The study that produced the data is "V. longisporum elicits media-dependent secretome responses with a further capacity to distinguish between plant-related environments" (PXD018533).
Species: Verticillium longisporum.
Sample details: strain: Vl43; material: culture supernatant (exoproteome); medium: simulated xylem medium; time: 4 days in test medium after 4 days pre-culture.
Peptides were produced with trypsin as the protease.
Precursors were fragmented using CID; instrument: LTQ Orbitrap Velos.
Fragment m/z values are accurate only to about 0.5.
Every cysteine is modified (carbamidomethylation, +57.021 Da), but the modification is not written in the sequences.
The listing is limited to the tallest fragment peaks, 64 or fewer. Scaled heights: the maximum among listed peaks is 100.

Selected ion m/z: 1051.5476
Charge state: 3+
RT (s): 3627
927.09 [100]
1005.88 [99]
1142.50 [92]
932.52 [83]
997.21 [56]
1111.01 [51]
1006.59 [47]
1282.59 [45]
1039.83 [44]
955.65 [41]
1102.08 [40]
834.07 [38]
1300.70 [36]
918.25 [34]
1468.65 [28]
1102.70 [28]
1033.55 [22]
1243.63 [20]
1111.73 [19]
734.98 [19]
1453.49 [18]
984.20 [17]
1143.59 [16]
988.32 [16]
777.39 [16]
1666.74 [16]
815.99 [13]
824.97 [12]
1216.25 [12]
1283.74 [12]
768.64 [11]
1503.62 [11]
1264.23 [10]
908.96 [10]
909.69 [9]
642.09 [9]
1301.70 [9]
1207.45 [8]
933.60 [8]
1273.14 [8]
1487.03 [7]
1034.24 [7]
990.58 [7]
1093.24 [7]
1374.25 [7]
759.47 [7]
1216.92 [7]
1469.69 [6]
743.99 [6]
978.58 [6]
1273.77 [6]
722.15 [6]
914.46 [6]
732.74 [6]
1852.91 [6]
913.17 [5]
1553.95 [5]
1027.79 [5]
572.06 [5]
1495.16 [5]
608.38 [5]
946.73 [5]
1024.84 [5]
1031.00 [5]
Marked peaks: y6 (608.38), y7 +N (722.15), y9 +PL (932.52), y11 +PL (1142.50), y11²⁺ (572.06), y12 +T (1243.63), y13 +G (1300.70), y14²⁺ +W (743.99), b15 (1553.95), b15²⁺ (777.39), b16 +L (1666.74), b16²⁺ (834.07), b17 +W (1852.91), b17²⁺ (927.09), b18²⁺ +G (955.65), b19²⁺ +T (1005.88), b21²⁺ +PL (1111.01), b23²⁺ +PL (1216.25), b24²⁺ +N (1273.14), b26²⁺ +SD (1374.25), b28²⁺ +GT (1453.49), b29²⁺ +T (1503.62), y9-H2O (914.46), y14-H2O (1468.65), b15-H2O²⁺ (768.64), b16-H2O²⁺ (824.97), b17-H2O²⁺ (918.25), b18-H2O²⁺ (946.73), b19-H2O²⁺ (997.21), b21-H2O²⁺ (1102.08), b24-H2O²⁺ (1264.23), y9 iso1 (933.60), y11 iso1 (1143.59), y13 iso1 (1301.70)
Top candidate: ALPSVEHFNALTTTALWGTPLPLNSDGTTK, 0.90
Molecular formula: C142H222N36O45
Monoisotopic mass: 3151.6190 Da
Backbone bonds with an ion: 11 of 29
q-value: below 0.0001
Observed mass: 3151.621 Da
Residues whose order the peaks leave open: A1-A15, P20-L21, P22-L23, S25-D26, G27-T28